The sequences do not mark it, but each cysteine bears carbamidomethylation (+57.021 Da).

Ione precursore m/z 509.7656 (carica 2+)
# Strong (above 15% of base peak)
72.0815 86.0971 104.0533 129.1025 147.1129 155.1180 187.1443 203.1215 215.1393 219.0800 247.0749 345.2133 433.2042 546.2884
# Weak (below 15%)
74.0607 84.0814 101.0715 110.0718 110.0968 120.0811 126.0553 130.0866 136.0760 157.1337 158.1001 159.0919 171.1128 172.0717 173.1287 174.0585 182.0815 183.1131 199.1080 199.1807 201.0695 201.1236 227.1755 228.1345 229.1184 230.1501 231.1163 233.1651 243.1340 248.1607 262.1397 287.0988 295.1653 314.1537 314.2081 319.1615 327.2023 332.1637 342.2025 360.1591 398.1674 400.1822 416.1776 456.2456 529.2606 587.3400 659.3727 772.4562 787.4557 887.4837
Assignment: MDILLNGDK 0.99
Elemental formula: C43H75N11O15S; Monoisotopic mass: 1017.5165 Da; Explained intensity: 42%; Order taken from the database: none
Labelled peaks: 84.0814 = imm. K-NH3 | 86.0971 = imm. L/I | 104.0533 = imm. M | 129.1025 = y1-H2O | 130.0866 = y1-NH3 | 147.1129 = y1 | 219.0800 = a2 | 247.0749 = b2 | 262.1397 = y2 | 287.0988 = NGD internal | 319.1615 = y3 | 332.1637 = a3 | 342.2025 = DIL internal | 360.1591 = b3 | 400.1822 = LNGD internal | 416.1776 = y4-NH3 | 433.2042 = y4 | 529.2606 = y5-NH3 | 546.2884 = y5 | 659.3727 = y6 | 772.4562 = y7 | 887.4837 = y8

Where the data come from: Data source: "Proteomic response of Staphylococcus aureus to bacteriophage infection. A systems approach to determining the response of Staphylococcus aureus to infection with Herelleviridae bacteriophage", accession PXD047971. The sample under study is from Staphylococcus aureus. The sample: strain: SA191REV (sequence type 239); material: cells; medium: LB. Protein digestion was performed with trypsin. The instrument was Q Exactive HF.